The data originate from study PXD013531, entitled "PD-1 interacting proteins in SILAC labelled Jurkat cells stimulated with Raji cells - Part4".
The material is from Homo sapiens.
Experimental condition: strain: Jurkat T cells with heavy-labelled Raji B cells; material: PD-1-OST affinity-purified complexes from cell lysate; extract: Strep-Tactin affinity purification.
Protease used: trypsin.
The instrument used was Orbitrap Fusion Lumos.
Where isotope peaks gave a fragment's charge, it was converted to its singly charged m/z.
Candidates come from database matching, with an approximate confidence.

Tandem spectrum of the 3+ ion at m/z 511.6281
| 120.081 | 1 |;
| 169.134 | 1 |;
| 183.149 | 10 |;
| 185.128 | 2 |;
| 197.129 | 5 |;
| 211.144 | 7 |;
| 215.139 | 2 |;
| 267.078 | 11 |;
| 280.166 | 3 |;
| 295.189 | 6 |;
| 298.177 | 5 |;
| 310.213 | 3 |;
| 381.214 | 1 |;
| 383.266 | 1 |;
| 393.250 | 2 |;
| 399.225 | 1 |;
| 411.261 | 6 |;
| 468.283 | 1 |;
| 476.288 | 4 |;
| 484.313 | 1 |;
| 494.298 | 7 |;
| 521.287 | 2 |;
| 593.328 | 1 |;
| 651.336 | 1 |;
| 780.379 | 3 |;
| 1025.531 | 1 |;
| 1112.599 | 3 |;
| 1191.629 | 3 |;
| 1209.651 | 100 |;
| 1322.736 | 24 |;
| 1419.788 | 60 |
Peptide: IPLPAGYR[Label:13C(6)15N(4)]EEIVR[Label:13C(6)15N(4)]
Chance of being right: 98%
Alternatives: none
Modifications: a heavy SILAC label on R8 and a heavy SILAC label on R13; Monoisotopic mass: 1531.8626 Da; Precursor error: -0.1 ppm; Protein match: Lanosterol synthase (LSS, P48449); Protein's organism: Homo sapiens; Observed mass: 1531.862 Da
Peaks accounted for:
| 120.081 | 1 | (?);
| 169.134 | 1 | (?);
| 183.149 | 10 | (a2);
| 185.128 | 2 | (y1);
| 197.129 | 5 | (?);
| 211.144 | 7 | (b2);
| 215.139 | 2 | (?);
| 267.078 | 11 | (?);
| 280.166 | 3 | (?);
| 295.189 | 6 | (?);
| 298.177 | 5 | (?);
| 310.213 | 3 | (?);
| 381.214 | 1 | (?);
| 383.266 | 1 | (?);
| 393.250 | 2 | (?);
| 399.225 | 1 | (?);
| 411.261 | 6 | (?);
| 468.283 | 1 | (?);
| 476.288 | 4 | (?);
| 484.313 | 1 | (?);
| 494.298 | 7 | (?);
| 521.287 | 2 | (y8^2);
| 593.328 | 1 | (?);
| 651.336 | 1 | (?);
| 780.379 | 3 | (?);
| 1025.531 | 1 | (?);
| 1112.599 | 3 | (y9);
| 1191.629 | 3 | (?);
| 1209.651 | 100 | (y10);
| 1322.736 | 24 | (y11);
| 1419.788 | 60 | (y12)